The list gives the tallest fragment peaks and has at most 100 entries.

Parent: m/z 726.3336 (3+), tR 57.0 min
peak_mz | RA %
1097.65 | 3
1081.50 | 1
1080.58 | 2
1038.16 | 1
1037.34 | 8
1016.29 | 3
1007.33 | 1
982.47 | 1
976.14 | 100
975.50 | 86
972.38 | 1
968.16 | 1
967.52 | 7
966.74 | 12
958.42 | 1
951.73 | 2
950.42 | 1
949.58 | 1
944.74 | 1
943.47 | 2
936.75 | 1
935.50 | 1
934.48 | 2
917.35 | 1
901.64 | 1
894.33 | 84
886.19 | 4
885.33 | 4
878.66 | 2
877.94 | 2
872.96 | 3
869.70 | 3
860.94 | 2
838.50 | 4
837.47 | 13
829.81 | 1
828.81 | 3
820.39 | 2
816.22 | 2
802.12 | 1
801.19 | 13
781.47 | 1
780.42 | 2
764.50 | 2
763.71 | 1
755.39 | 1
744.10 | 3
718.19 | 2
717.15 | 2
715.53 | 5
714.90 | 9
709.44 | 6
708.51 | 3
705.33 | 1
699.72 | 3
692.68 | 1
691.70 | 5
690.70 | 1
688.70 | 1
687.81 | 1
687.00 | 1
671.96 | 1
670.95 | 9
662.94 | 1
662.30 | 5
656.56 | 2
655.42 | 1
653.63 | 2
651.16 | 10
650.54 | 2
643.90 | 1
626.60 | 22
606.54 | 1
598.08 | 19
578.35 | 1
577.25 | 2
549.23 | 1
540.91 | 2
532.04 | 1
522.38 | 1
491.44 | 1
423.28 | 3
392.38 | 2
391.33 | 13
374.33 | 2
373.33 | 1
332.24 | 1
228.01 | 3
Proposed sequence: NLYWNDKYNEGEEVFEK (very strong, 99%)
Formula: C99H137N23O33; Monoisotopic mass: 2175.9749 Da; Intensity explained: 47%; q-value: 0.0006; Residues the ladder does not order: N1-L2, D6-Y8, N9-E10, F15-E16
Identified fragments: 391.33 -> b3, 392.38 -> b3 isotope, 423.28 -> y3, 670.95 -> b10++, 699.72 -> b11++, 744.10 -> y12++, 780.42 -> y6, 781.47 -> y6 isotope, 801.19 -> y13++, 828.81 -> b13++, 837.47 -> y7, 838.50 -> y7 isotope, 894.33 -> y14++, 966.74 -> y8 or y15-H2O++, 975.50 -> y15++, 1016.29 -> b16++, 1080.58 -> y9, 1081.50 -> y9 isotope, 1097.65 -> b8

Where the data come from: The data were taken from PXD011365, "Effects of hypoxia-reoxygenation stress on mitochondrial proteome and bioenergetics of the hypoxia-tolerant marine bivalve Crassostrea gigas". Taxon: Magallana gigas. Sample conditions: material: gill mitochondria. Proteolysis was carried out with trypsin. Fragmentation used: CID. Fragment tolerance: 0.5 m/z.